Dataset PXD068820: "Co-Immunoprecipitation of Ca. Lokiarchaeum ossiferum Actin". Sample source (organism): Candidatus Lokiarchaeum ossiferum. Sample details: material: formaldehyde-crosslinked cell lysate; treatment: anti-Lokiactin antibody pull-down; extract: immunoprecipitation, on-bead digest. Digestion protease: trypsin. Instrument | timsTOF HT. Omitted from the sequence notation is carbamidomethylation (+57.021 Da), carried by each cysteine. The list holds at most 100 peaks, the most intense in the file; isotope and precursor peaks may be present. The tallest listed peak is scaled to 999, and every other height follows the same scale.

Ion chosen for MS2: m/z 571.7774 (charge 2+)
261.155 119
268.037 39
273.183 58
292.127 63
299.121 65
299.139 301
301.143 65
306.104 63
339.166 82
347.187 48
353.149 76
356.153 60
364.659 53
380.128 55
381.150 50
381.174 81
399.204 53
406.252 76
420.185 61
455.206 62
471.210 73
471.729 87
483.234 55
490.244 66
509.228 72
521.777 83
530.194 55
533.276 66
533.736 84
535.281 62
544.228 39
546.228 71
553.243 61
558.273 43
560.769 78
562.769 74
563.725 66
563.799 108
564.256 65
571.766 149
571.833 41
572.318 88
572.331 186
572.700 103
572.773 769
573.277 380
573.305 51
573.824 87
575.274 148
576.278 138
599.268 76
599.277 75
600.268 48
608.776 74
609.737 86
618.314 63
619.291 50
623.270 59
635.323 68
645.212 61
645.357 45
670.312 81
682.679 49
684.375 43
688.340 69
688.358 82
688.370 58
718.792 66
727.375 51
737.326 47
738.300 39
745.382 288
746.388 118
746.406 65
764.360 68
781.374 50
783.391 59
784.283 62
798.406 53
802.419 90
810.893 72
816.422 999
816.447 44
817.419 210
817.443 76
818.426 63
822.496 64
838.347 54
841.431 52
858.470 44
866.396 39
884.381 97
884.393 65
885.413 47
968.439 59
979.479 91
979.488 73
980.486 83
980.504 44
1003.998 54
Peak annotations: 347.187 [y3 +EAK], 575.274 [y5 +NN], 688.358 [y6 +I], 745.382 [y7 +G], 816.422 [y8 +A], 979.488 [y9 +Y], 490.244 [y9^2], 727.375 [y7-H2O], 798.406 [y8-H2O], 299.139 [a2], 562.769 [parent-H2O^2], 292.127 [internal-YAG], 746.388 [y7 iso1], 817.419 [y8 iso1], 818.426 [y8 iso2], 980.486 [y9 iso1]
Best candidate: YYAGINNEAK, high, 99%
Elemental formula: C51H75N13O17; Calculated monoisotopic mass: 1141.5404 Da; Protein match: Tetratricopeptide repeat protein (NEF87_003964, A0ABY6HVZ0); Location: 516-525; Neutral mass: 1141.540 Da; Residues whose order the peaks leave open: E8-K10